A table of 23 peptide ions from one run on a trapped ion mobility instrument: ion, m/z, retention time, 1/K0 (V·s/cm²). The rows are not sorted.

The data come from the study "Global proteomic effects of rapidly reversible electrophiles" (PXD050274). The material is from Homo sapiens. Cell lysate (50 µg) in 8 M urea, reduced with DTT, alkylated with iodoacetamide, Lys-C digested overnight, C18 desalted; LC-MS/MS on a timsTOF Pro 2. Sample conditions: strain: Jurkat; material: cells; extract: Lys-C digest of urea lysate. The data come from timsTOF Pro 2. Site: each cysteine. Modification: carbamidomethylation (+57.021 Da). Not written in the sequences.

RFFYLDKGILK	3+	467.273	32.8	0.741
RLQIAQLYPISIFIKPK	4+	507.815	43.4	0.799
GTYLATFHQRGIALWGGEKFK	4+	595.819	33.9	0.860
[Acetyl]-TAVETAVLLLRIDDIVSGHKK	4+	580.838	49.9	0.812
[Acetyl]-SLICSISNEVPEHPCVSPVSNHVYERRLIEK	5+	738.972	36.0	0.949
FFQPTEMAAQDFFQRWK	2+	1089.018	44.4	1.254
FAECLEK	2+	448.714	22.4	0.747
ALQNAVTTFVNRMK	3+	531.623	36.4	0.828
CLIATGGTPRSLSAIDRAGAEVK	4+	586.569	29.7	0.898
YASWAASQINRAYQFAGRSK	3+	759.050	33.0	0.980
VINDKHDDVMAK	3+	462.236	15.8	0.732
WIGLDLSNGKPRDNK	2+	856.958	29.4	1.067
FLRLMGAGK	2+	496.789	27.5	0.861
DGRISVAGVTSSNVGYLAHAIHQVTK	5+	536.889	37.6	0.803
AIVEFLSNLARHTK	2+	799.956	38.1	1.078
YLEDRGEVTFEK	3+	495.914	25.4	0.790
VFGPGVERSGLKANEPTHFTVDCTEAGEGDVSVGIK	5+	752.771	31.3	1.019
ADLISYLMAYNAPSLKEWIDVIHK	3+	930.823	54.3	1.056
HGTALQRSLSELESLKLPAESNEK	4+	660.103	36.7	0.933
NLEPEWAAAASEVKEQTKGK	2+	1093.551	31.4	1.269
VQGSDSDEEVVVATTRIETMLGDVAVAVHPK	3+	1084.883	52.3	1.260
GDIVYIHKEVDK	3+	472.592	21.6	0.724
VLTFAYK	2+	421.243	30.0	0.732